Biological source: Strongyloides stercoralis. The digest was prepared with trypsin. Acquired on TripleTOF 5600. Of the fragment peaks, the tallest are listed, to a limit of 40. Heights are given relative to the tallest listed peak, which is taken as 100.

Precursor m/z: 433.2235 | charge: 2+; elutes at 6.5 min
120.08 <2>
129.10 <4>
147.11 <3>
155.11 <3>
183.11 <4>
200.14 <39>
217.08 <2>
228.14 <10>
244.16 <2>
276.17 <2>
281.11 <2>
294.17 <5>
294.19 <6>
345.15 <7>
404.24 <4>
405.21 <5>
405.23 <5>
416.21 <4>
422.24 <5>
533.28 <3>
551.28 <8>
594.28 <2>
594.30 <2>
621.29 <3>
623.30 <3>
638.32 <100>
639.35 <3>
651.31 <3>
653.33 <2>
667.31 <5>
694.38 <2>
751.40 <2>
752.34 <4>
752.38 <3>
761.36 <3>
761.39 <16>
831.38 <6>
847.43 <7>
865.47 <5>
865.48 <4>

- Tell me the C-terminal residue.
  The residue is lysine (K).

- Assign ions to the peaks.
  * 147.11 = y1 +K
* 294.19 = y2 +F
* 422.24 = y3 +Q
* 551.28 = y4 +E
* 638.32 = y5 +S
* 751.40 = y6 +I
* 228.14 = b2 +NI
* 129.10 = y1-H2O
* 405.21 = y3-NH3
* 621.29 = y5-NH3
* 200.14 = a2
* 120.08 = immonium F

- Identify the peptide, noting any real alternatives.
  NISEQFK - 0.99

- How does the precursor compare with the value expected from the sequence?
  The theoretical m/z is 433.2243, which gives an error of -1.9 ppm.

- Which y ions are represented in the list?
  y1, y2, y3, y4, y5 and y6.

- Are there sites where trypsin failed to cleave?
  Missed cleavages: none.

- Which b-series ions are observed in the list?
  b2.